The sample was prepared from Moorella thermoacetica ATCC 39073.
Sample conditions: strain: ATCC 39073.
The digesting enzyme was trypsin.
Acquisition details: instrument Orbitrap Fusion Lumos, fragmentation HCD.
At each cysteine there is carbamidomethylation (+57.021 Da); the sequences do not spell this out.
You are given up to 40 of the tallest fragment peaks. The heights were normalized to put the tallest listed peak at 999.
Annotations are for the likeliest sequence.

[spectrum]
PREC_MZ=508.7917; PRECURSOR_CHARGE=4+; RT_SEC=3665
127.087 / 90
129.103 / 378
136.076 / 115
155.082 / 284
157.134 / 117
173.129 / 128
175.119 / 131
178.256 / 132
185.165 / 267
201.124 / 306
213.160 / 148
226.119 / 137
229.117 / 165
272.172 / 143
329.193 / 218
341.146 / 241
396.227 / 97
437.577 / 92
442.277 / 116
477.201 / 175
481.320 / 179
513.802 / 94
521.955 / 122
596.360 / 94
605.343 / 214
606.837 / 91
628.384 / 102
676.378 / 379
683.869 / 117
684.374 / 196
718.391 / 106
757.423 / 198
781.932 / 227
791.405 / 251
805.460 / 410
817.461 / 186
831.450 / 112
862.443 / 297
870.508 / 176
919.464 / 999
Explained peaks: 175.119 -> y(1); 201.124 -> a(2); 229.117 -> b(2); 272.172 -> y(2); 341.146 -> GPGE internal; 513.802 -> y(9)^2; 606.837 -> y(11)^2; 628.384 -> y(5); 683.869 -> y(13)^2; 757.423 -> y(6); 781.932 -> y(15)^2; 870.508 -> y(7)
Top candidate: VEIKPVGPGEGVIEDLKPR (0.99)
PTMs: none
Molecular formula: C91H154N24O28
Precursor error: +0.6 ppm
Intensity explained: 25%
Cleavages seen: 10 of 18
Neutral mass: 2031.138 Da
Residues whose order the peaks leave open: V1-E2, I3-K4, P5-V6, G7-P8, G9-E10, G11-V12, D15-K17